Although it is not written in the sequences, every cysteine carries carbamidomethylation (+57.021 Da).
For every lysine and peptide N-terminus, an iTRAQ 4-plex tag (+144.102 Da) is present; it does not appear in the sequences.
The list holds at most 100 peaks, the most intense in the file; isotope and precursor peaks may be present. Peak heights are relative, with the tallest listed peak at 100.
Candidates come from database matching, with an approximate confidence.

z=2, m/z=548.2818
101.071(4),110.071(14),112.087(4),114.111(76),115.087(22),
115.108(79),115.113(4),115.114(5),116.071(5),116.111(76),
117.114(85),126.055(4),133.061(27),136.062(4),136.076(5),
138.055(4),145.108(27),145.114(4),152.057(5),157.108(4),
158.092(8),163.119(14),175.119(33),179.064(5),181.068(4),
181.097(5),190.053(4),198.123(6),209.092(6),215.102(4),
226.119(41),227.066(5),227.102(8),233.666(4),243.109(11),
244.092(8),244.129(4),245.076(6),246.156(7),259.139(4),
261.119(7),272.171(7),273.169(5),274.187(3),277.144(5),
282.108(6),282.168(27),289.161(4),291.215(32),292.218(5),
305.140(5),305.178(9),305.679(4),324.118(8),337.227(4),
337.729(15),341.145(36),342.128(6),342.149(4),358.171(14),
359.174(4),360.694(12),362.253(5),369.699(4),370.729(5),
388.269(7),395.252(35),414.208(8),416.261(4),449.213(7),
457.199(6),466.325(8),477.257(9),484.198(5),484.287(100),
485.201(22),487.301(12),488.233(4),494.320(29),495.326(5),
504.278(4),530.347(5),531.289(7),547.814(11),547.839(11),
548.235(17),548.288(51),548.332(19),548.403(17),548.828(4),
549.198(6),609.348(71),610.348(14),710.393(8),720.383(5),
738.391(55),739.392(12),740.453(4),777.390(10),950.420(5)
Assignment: HLVDEPQN (0.99)
Mods: only the fixed ones | Molecular formula: C44[13C]3H74N13[15N]O16 | Calculated monoisotopic mass: 1094.5478 Da | Error: +1.1 ppm | Matched intensity: 54% | Cleavages seen: 7 of 7 | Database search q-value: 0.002 | Measured neutral mass: 1094.549 Da | Termini: one end was not made by the enzyme | Residues the ladder does not order: none
Fragment annotation: imm Q = 101.071, imm H = 110.071, reporter = 114.111, reporter = 115.108, reporter = 115.113, reporter = 115.114, reporter = 116.111, reporter = 117.114, y1 = 133.061, whole tag = 145.108, y2-H2O = 243.109, y2-NH3 = 244.092, y2 = 261.119, b1 = 282.168, b4 2+ = 305.178, b4 2+ 13C = 305.679, internal-DEP-H2O = 324.118, y3-NH3 = 341.145, internal-DEP = 342.128, y3-NH3 13C = 342.149, y3 = 358.171, y3 13C = 359.174, b5-H2O 2+ = 360.694, b5 2+ = 369.699, b2 = 395.252, a3 = 466.325, b3 = 494.320, b3 13C = 495.326, b4 = 609.348, b4 13C = 610.348, a5 = 710.393, b5-H2O = 720.383, b5 = 738.391, b5 13C = 739.392

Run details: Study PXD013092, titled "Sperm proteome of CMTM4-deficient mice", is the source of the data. Sample organism: Mus musculus. Sample conditions: material: sperm; itraq mix: Cmtm4 knockout and wild type. Digestion protease: trypsin. Recorded on Q Exactive.